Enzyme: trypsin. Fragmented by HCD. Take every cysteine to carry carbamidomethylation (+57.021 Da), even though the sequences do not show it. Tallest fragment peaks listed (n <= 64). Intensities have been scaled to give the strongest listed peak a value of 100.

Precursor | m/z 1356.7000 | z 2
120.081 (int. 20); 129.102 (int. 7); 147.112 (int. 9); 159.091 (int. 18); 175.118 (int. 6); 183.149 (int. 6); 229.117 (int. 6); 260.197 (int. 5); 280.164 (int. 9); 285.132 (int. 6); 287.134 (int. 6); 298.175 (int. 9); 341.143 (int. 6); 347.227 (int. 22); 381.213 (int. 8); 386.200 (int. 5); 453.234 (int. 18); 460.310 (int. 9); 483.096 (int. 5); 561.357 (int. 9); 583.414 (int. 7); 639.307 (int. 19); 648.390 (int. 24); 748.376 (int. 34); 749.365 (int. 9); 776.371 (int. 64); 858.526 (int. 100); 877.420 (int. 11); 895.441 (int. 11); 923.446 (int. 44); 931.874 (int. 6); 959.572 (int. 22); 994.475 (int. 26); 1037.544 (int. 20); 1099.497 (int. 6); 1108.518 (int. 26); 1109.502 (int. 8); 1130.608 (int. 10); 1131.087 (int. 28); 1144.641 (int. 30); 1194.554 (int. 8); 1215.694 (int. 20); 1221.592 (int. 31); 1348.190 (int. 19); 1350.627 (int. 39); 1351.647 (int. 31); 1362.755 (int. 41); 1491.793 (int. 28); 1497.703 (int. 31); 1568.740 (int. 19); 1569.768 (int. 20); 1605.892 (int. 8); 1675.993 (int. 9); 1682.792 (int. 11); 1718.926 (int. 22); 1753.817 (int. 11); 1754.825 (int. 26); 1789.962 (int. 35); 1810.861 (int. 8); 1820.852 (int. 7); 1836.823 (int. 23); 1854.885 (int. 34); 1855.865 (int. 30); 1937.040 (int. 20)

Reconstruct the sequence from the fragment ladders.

Charge 2+ and m/z 1356.7000 put the neutral mass of the precursor at 2711.385 Da.

y ions in order from the C-terminus, measured from water plus a proton (19.018):
y1 147.112: +128.094 = K
y2 260.197: +113.085 = L/I
y3 347.227: +87.030 = S
y4 460.310: +113.083 = L/I
y5 561.357: +101.047 = T
y6 648.390: +87.033 = S
y8 858.526: +210.136 = a gap that may be L/I + P (this step gives no order)
y9 959.572: +101.046 = T
y11 1144.641: +185.069 = a gap that may be A + N, or G + Q (this step gives no order)
y12 1215.694: +71.053 = A
y13 1362.755: +147.061 = F
y14 1491.793: +129.038 = E
y16 1718.926: +227.133 = a gap that may be A + R, or L/I + N, or Q + V (this step gives no order)
y17 1789.962: +71.036 = A
y18 1937.040: +147.078 = F
MH+ exceeds the last y ion by 775.35, corresponding to an unassigned stretch

b series, read from the N-terminus, starting from a proton (1.007):
b ion 453.234: +452.227 = an unassigned stretch
b ion 639.307: +186.073 = W
b ion 776.371: +137.064 = H
b ion 923.446: +147.075 = F
b ion 994.475: +71.029 = A
b ion 1108.518: +114.043 = N
b ion 1221.592: +113.074 = L/I
b ion 1350.627: +129.035 = E
b ion 1497.703: +147.076 = F
b ion 1568.740: +71.037 = A
b ion 1682.792: +114.052 = N
b ion 1753.817: +71.025 = A

The steps fix [452.227 Da]WHFANLEFANAT[210.136 Da]STLSLK, where a mass stands for residues that they leave open. L = Leu or Ile.

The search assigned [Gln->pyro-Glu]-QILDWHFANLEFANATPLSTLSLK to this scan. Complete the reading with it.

[Gln->pyro-Glu]-QILD accounts for the 452.227 gap (calc. 452.227).
PL accounts for the 210.136 gap (calc. 210.137).
The whole peptide comes to 2711.396 Da, against 2711.385 measured.

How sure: near certain
Matched peaks: Imm-F (120.081); y1-H2O+ (129.102); y1+ (147.112); Imm-W (159.091); internal-LD (229.117); y2+ (260.197); internal-PLS-H2O (280.164); internal-HF (285.132); internal-NAT (287.134); internal-PLS (298.175); y3+ (347.227); b4+ (453.234); y4+ (460.310); y5+ (561.357); b5+ (639.307); y6+ (648.390); a6+ (748.376); b12++ (749.365); b6+ (776.371); y8+ (858.526); b15++ (877.420); a7+ (895.441); b7+ (923.446); y9+ (959.572); b8+ (994.475); y19++ (1037.544); b9+ (1108.518); y20++ (1130.608); y11+ (1144.641); y12+ (1215.694); b10+ (1221.592); precursor-NH3++ (1348.190); b11+ (1350.627); y13+ (1362.755); y14+ (1491.793); b12+ (1497.703); b13+ (1568.740); b14+ (1682.792); y16+ (1718.926); b15+ (1753.817); y17+ (1789.962); b16+ (1854.885); y18+ (1937.040)